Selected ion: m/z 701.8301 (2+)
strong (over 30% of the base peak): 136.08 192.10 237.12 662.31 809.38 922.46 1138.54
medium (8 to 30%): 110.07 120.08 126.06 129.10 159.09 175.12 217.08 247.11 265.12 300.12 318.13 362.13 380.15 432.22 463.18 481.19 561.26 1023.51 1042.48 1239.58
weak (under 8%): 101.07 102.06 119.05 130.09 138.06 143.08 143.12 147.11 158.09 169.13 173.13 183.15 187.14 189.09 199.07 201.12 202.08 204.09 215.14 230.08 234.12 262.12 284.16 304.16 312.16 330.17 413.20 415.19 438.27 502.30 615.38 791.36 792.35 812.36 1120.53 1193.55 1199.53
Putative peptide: YTDTLFTEQER [99%]
Mods: none
Molecular formula: C61H91N15O23
Calculated mass: 1401.6412 Da
Bonds covered: 10 of 10
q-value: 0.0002
Residues the ladder does not order: none
Identified fragments: 136.08 immonium Y, 809.38 y6, 662.31 y5, 1138.54 y9, 237.12 a2, 922.46 y7, 175.12 y1, 1023.51 y8, 265.12 b2, 120.08 immonium F, 217.08 TD internal, 432.22 y3, 463.18 b4-H2O, 300.12 TDT-H2O internal, 1239.58 y10, 561.26 y4, 318.13 TDT internal, 362.13 b3-H2O, 481.19 b4, 380.15 b3, 247.11 b2-H2O, 312.16 DTL-H2O internal, 101.07 immonium Q, 1120.53 y9-H2O, 187.14 TL-CO internal, 158.09 y1-NH3, 791.36 y6-H2O, 189.09 TD-CO internal, 792.35 y6-NH3, 215.14 TL internal, 304.16 y2, 415.19 y3-NH3, 330.17 DTL internal, 102.06 immonium E, 199.07 TD-H2O internal

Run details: Organism: Drosophila melanogaster. The proteins were cleaved with trypsin. Instrument and fragmentation method: Q Exactive, HCD.